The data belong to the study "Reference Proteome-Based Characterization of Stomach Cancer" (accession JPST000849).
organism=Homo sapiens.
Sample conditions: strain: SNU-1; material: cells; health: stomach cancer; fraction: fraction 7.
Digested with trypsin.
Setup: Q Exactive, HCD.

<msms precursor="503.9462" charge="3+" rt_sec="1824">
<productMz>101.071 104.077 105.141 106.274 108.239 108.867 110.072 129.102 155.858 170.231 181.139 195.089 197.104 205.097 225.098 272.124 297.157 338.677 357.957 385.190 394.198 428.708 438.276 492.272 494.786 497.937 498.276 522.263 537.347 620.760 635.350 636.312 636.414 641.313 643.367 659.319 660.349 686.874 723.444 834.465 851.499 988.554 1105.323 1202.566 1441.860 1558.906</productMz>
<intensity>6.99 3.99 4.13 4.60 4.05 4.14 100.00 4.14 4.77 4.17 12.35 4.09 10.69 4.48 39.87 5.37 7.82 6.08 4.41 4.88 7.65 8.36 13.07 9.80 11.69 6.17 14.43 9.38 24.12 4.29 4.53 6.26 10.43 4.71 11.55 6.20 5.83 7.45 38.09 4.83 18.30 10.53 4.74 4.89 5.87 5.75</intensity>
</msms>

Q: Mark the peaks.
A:
- 101.071: Q immonium
- 110.072: H immonium
- 181.139: y1
- 197.104: a2
- 205.097: b4++
- 225.098: b2
- 272.124: SPS internal
- 385.190: b7-H2O++
- 394.198: b7++
- 428.708: b8-H2O++
- 438.276: y4
- 494.786: y9++
- 497.937: parent-H2O+++
- 498.276: parent-NH3+++
- 522.263: b5
- 537.347: y5
- 636.414: y6
- 641.313: b6-H2O
- 643.367: y12++
- 659.319: b6
- 686.874: y13++
- 723.444: y7
- 834.465: y8-NH3
- 851.499: y8
- 988.554: y9

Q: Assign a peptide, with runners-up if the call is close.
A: HSPSIHQSVVAVSR[+6.0201] (secure, 99%)

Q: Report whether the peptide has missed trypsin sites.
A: No.

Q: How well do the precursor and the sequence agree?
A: That is an error of +0.8 ppm, since the calculated m/z is 503.9458.

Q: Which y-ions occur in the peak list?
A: y1, y4, y5, y6, y7, y8, y9, y12 and y13.